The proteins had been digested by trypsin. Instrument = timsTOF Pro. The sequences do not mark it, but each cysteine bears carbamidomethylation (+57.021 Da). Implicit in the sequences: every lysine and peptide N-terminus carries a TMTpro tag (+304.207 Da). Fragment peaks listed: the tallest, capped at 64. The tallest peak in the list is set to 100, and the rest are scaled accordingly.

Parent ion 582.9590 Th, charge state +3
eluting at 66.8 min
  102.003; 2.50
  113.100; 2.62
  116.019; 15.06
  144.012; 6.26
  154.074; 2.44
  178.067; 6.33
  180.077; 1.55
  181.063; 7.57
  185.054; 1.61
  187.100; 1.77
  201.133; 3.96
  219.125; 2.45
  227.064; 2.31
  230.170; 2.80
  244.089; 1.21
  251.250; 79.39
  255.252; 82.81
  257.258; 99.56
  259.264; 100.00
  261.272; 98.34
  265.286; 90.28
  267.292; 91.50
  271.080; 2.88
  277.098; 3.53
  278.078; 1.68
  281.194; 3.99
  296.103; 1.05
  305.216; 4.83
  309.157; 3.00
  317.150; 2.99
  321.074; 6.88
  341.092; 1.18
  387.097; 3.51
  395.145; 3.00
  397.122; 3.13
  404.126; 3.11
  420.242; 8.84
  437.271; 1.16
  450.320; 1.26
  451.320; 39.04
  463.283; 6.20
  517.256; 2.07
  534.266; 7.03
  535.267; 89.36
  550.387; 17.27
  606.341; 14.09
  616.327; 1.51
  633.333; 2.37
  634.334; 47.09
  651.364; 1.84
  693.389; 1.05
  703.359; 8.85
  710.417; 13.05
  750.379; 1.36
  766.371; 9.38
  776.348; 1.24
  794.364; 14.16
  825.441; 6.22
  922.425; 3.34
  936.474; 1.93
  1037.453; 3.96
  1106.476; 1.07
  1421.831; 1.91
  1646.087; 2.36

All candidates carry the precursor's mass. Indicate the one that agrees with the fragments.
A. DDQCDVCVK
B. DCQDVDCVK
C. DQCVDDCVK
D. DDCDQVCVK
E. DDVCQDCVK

Result: E, DDVCQDCVK. Matched ions (b and y): 6 for A, 7 for B, 7 for C, 6 for D and 10 for E.

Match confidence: 99%
Ions assigned: [(305.216, "intact tag"), (420.242, "b1"), (451.320, "y1"), (517.256, "b2-H2O"), (535.267, "b2"), (550.387, "y2"), (606.341, "a3"), (616.327, "b3-H2O"), (634.334, "b3"), (693.389, "y3-NH3"), (710.417, "y3"), (766.371, "a4"), (776.348, "b4-H2O"), (794.364, "b4"), (825.441, "y4"), (922.425, "b5"), (936.474, "y5-NH3"), (1037.453, "b6")]